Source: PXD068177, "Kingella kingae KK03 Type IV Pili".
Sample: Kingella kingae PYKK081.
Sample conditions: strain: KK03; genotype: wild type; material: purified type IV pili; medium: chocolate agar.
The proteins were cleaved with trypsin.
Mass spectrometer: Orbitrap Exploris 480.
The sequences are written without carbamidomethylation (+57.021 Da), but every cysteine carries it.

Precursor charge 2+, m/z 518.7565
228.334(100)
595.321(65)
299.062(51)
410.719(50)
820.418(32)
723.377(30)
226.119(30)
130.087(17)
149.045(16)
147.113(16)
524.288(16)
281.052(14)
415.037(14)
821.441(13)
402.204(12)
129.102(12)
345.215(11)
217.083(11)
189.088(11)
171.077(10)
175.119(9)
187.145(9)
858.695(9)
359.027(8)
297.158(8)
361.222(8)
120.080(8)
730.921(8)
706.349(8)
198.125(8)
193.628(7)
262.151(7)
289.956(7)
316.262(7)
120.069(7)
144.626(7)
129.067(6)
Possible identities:
1. TDPQAYVSR - 99%
Mass error: -0.1 ppm
Cleavages seen: 7 of 8
Protein match: Heme-repressible hemoglobin-binding protein (hgpA, A0AAX2J340)
Protein positions: 256-264
Protein's organism: Kingella kingae
Order taken from the database: T1-D2
Peak identities: 175.12 = y1, 189.09 = a2, 217.08 = b2, 262.15 = y2, 297.16 = internal PQA, 361.22 = y3, 402.20 = y7-NH3++, 410.72 = y7++, 524.29 = y4, 595.32 = y5, 706.35 = y6-NH3, 723.38 = y6, 820.42 = y7